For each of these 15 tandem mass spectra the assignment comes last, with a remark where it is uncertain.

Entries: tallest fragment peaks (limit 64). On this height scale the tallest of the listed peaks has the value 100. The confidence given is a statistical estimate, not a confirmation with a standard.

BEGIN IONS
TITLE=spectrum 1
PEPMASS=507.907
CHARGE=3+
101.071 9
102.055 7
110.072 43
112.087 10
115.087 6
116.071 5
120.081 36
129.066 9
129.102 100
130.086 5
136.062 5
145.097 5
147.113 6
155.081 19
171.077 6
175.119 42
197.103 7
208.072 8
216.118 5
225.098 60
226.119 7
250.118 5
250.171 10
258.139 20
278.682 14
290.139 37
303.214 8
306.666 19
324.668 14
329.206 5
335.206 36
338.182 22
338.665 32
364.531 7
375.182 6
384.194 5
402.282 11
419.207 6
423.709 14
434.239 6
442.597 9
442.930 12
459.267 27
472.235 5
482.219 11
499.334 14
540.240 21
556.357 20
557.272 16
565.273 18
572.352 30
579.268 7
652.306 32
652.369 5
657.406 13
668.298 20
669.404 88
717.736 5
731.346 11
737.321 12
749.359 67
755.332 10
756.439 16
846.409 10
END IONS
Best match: SHISDQSPLSS(+79.97)KR (confidence 0.55); SHISDQSPLS(+79.97)SKR (confidence 0.45)
The site of the modification is ambiguous.
Interpreted peaks, assuming the first:
mz,ion
101.071,imm Q
110.072,imm H
112.087,imm R-NH3
175.119,y1
197.103,a2
225.098,b2
303.214,y2
335.206,y6-H3PO4++
338.182,b3
384.194,y6++
459.267,y4-H3PO4
540.240,b5
572.352,y5-H3PO4
668.298,b6
669.404,y6-H3PO4
737.321,b7-H2O
755.332,b7
756.439,y7-H3PO4

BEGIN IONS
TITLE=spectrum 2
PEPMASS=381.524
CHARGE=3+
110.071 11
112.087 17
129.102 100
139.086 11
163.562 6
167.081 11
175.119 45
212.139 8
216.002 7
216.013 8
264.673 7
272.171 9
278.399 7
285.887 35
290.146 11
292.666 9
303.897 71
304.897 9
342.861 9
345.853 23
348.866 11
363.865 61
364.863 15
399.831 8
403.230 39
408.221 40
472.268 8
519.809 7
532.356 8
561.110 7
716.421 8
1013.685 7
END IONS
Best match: TKSQS(+79.97)KLDR (confidence 0.50); TKS(+79.97)QSKLDR (confidence 0.50)
The site of the modification is ambiguous.
Interpreted peaks, assuming the first:
mz,ion
112.087,imm R-NH3
175.119,y1
212.139,b2-H2O
290.146,y2
348.866,precursor-H3PO4+++
403.230,y3
408.221,y7-H3PO4++
472.268,y8-H3PO4++

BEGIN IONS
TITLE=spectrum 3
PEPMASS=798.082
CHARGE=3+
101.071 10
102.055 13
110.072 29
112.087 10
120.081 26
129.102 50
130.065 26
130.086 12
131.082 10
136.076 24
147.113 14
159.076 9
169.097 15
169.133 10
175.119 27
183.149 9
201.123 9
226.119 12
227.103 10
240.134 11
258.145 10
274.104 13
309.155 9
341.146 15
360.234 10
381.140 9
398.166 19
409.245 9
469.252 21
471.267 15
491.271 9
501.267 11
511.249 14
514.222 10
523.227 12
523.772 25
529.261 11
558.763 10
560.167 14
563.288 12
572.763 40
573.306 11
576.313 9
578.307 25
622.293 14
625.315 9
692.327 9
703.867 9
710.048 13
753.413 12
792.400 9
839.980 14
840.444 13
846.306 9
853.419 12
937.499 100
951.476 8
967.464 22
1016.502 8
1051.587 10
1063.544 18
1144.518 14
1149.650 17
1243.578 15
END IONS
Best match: unassigned

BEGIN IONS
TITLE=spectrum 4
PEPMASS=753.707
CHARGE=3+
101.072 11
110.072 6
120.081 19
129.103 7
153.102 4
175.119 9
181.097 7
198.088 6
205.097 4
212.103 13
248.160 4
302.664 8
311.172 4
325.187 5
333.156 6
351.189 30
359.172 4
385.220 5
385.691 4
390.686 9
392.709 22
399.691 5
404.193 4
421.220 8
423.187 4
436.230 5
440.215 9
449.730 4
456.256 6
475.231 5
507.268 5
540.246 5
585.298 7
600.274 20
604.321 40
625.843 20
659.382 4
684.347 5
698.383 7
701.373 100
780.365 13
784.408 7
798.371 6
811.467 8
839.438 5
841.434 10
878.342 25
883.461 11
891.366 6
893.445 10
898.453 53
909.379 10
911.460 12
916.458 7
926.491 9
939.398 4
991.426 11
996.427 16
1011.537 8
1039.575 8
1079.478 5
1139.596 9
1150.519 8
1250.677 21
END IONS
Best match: SRESAS(+79.97)PTIPNLDLLEAHTK (confidence 0.70); S(+79.97)RESASPTIPNLDLLEAHTK (confidence 0.15); SRES(+79.97)ASPTIPNLDLLEAHTK (confidence 0.15)
The site of the modification is ambiguous.
Interpreted peaks, assuming the first:
mz,ion
110.072,imm H
129.103,y1-H2O
248.160,y2
325.187,int. IPN
385.220,y3
399.691,b8-H3PO4++
440.215,int. PNLD
456.256,y4
585.298,y5
600.274,b6-H3PO4
625.843,y11++
698.383,y6
798.371,b8-H3PO4
811.467,y7
878.342,b8-H2O
911.460,b9-H3PO4
926.491,y8
991.426,b9-H2O
1039.575,y9
1250.677,y11

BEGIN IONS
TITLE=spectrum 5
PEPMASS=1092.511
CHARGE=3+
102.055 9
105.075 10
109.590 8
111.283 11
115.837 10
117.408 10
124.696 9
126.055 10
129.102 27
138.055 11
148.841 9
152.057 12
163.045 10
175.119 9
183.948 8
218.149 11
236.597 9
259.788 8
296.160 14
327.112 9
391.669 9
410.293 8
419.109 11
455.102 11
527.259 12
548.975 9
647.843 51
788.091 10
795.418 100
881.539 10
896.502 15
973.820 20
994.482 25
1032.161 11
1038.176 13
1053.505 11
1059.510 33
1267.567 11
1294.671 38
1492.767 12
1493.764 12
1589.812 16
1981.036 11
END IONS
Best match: unassigned

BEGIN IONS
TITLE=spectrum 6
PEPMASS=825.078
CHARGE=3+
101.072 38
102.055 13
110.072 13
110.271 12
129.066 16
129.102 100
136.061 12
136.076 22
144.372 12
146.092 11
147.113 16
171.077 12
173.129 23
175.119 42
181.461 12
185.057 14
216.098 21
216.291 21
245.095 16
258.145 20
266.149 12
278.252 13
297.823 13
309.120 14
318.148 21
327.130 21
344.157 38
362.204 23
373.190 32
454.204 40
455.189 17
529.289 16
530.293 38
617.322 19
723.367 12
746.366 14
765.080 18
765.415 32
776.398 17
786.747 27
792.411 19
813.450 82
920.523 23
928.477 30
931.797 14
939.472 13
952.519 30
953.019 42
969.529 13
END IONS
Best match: unassigned

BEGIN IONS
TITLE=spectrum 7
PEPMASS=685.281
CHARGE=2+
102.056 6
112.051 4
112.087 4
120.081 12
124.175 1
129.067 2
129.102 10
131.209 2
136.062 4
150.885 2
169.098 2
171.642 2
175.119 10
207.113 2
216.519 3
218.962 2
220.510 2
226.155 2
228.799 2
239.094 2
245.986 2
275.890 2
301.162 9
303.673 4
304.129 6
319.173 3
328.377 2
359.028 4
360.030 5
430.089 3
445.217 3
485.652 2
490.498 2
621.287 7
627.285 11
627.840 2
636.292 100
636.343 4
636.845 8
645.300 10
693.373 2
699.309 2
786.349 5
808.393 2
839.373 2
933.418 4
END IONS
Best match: unidentified

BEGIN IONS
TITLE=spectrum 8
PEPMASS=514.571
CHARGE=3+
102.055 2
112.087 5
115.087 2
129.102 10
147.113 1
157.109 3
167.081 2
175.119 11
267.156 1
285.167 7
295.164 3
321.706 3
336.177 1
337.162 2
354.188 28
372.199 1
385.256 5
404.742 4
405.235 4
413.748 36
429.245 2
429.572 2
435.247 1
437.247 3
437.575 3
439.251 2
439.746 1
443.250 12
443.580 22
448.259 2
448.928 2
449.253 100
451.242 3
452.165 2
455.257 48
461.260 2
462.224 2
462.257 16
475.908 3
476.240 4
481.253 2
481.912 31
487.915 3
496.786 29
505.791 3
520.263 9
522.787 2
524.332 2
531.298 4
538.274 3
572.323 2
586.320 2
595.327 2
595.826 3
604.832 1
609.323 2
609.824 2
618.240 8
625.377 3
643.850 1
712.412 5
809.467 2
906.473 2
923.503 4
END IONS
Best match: RQS(+79.97)PS(+79.97)PSTRPIR (confidence 0.98)
Molecular formula: C57H102N22O24P2
Cleavages seen: 6 of 11
Interpreted peaks:
mz,ion
112.087,imm R-NH3
157.109,y1-H2O
175.119,y1
267.156,b2-H2O
285.167,b2
321.706,y5++
354.188,b3-H3PO4
385.256,y3
404.742,y7-H2O++
405.235,y7-NH3++
413.748,y7++
448.259,y8-H3PO4++
451.242,b4-H3PO4
452.165,b3
481.912,precursor-H3PO4+++
496.786,y9-H3PO4++
524.332,y4-NH3
618.240,b5-H3PO4
625.377,y5-NH3
712.412,y6-NH3
809.467,y7-NH3

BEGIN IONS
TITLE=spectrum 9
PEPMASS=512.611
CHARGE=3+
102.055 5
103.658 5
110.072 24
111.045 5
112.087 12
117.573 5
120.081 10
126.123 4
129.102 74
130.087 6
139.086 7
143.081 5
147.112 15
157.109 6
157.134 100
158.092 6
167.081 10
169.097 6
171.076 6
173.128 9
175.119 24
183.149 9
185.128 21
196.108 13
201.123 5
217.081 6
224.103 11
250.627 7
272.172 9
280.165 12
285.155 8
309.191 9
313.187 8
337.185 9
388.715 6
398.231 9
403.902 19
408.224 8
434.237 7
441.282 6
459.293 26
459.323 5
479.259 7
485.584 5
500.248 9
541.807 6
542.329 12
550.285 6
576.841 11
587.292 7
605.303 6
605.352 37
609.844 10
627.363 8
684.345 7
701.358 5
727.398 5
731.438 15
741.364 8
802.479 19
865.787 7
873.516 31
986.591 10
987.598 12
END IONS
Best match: AITS(+79.97)PLAAGSKPSKK (confidence 0.95)
Molecular formula: C64H115N18O23P
Cleavages seen: 8 of 14
Interpreted peaks:
mz,ion
129.102,y1-H2O
130.087,y1-NH3
147.112,y1
157.134,a2
185.128,b2
313.187,int. SKP
441.282,y4-H2O
459.293,y4
542.329,y11++
576.841,y12-H3PO4++
627.363,y13-H3PO4++
731.438,y7
802.479,y8
873.516,y9
986.591,y10
987.598,y10 iso1

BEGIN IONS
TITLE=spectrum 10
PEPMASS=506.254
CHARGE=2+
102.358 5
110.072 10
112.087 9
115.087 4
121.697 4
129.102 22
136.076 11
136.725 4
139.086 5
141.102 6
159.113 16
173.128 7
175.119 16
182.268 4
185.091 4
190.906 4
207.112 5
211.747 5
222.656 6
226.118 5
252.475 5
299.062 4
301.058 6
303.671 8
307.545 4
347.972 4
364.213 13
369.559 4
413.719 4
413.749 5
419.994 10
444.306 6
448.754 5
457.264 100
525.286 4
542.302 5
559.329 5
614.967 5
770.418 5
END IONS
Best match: unknown

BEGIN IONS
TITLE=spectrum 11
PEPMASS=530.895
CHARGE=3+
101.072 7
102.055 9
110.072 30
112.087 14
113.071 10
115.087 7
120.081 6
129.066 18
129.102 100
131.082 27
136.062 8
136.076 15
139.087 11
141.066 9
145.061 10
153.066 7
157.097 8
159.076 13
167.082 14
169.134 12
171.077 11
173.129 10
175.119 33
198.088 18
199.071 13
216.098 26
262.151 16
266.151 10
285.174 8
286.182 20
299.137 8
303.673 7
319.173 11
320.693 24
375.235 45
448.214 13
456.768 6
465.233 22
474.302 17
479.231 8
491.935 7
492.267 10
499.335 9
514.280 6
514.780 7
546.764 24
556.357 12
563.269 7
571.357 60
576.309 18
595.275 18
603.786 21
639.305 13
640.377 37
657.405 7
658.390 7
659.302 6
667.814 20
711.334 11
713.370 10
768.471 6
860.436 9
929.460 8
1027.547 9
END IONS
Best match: ASGANYS(+79.97)FHKESGR (confidence 0.99)
Molecular formula: C64H96N21O25P
Cleavages seen: 8 of 13
Interpreted peaks:
mz,ion
102.055,imm E
110.072,imm H
112.087,imm R-NH3
120.081,imm F
131.082,a2
136.076,imm Y
141.066,b2-H2O
159.076,b2
175.119,y1
198.088,b3-H2O
216.098,b3
319.173,y3
448.214,y4
465.233,y8-H3PO4++
546.764,y9-H3PO4++
576.309,y5
603.786,y10-H3PO4++
639.305,y11-H3PO4++
667.814,y12-H3PO4++
711.334,y13-H3PO4++
713.370,y6
860.436,y7
929.460,y8-H3PO4

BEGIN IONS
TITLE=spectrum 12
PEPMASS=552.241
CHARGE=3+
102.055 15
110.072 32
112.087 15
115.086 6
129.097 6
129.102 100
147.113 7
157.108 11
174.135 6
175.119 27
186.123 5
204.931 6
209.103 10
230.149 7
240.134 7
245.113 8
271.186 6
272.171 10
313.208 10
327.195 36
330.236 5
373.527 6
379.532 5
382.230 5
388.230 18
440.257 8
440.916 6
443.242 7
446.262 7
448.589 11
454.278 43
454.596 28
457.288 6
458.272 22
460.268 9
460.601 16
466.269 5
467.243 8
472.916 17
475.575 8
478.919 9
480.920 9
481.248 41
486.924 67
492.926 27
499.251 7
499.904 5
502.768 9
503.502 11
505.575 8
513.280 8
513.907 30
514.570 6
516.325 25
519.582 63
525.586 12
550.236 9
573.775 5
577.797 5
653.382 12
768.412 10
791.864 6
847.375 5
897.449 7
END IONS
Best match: no confident match

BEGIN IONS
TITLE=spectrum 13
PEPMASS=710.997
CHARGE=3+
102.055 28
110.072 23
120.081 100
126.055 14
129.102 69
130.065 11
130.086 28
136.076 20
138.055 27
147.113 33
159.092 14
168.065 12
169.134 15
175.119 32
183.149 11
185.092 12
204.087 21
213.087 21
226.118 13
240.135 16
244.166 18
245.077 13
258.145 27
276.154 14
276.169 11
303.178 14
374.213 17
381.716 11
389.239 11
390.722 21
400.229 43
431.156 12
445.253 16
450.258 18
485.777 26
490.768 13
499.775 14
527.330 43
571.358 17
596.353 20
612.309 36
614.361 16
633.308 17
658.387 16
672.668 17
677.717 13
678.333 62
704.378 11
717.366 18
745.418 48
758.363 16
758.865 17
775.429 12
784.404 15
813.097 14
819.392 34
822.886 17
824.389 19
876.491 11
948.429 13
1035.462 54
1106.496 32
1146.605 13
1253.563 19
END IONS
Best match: RLEKSPS(+79.97)FASEWDEIEK (confidence 0.60); RLEKS(+79.97)PSFASEWDEIEK (confidence 0.35)
The site of the modification is ambiguous.
Interpreted peaks, assuming the first:
mz,ion
102.055,imm E
120.081,imm F
129.102,y1-H2O
130.086,y1-NH3
147.113,y1
159.092,imm W
185.092,int. SP
245.077,int. DE
258.145,y2-H2O
276.154,y2
389.239,y3
390.722,b7-H3PO4++
431.156,int. EWD
499.775,b9-H3PO4++
527.330,b4
596.353,b5-H2O
614.361,b5
633.308,y5
678.333,precursor-H3PO4+++
758.363,b13-H3PO4++
758.865,b13-H3PO4++ iso1
819.392,y6
822.886,b14-H3PO4++
948.429,y7
1035.462,y8
1106.496,y9
1253.563,y10

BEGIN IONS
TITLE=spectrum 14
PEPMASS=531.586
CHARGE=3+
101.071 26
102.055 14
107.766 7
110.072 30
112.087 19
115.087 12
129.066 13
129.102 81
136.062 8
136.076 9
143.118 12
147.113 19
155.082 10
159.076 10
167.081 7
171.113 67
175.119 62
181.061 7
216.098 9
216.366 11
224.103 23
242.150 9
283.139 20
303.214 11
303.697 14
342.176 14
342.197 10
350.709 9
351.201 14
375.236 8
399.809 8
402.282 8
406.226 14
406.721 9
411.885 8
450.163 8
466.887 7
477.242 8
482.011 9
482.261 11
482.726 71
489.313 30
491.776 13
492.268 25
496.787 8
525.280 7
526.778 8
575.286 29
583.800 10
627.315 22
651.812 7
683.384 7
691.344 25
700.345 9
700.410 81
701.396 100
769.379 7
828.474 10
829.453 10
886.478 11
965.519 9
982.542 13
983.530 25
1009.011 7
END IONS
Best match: unidentified

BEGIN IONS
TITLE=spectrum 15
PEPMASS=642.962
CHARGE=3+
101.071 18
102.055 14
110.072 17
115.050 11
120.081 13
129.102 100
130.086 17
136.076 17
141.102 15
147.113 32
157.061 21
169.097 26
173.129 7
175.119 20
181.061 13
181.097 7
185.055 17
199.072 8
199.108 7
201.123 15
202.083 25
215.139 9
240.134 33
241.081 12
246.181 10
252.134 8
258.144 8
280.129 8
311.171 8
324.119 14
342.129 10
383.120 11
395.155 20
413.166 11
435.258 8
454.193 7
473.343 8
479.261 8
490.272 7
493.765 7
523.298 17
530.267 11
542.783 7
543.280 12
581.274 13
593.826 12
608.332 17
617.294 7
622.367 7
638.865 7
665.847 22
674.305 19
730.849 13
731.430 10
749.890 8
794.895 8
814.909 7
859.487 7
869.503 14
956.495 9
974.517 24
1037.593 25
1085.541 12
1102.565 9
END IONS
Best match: SNES(+79.97)VDIQDQEEKVVK (confidence 0.99)
Molecular formula: C76H128N21O35P
Cleavages seen: 11 of 15
Interpreted peaks:
mz,ion
101.071,imm Q
102.055,imm E
129.102,y1-H2O
130.086,y1-NH3
147.113,y1
173.129,y3++
185.055,b2-NH3
202.083,b2
246.181,y2
473.343,y4
542.783,y9-H2O++
543.280,y9-NH3++
608.332,y10++
665.847,y11++
731.430,y6
749.890,y13-H3PO4++
859.487,y7
974.517,y8
1085.541,y9-NH3
1102.565,y9

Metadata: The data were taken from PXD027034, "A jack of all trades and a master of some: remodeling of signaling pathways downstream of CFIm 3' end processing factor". The sample derives from Homo sapiens. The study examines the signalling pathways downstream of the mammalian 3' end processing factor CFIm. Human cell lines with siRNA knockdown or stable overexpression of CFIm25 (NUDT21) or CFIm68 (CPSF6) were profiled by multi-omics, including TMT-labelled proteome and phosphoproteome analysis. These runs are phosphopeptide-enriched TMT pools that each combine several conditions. The experiment used Q Exactive HF as its mass spectrometer.